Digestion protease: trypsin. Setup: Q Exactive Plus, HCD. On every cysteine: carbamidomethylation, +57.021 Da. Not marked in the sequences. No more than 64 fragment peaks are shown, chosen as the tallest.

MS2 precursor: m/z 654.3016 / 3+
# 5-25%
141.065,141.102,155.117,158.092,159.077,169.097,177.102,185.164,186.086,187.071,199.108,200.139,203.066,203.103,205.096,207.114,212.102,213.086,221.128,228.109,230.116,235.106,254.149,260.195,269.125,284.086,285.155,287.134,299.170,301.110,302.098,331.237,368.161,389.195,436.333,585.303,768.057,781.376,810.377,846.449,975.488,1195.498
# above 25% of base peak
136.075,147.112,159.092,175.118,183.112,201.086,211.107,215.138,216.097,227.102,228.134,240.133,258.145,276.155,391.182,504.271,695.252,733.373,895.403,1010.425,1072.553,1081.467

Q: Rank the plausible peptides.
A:
#1 GFM(ox)NNDPPPELSDEAALK - 0.99

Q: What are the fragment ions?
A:
147.112 y1
733.373 y7
1072.553 y10
695.252 b6
177.102 a2
846.449 y8
585.303 y11++
975.488 y9
331.237 y3
260.195 y2
205.096 b2

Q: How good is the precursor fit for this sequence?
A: The calculated m/z equals 654.3034; accordingly, the error equals -2.8 ppm.

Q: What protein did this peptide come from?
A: MxaD family protein (LMG27198_20780, A0A9W6GU53, Methylocystis echinoides), residues 146 to 163.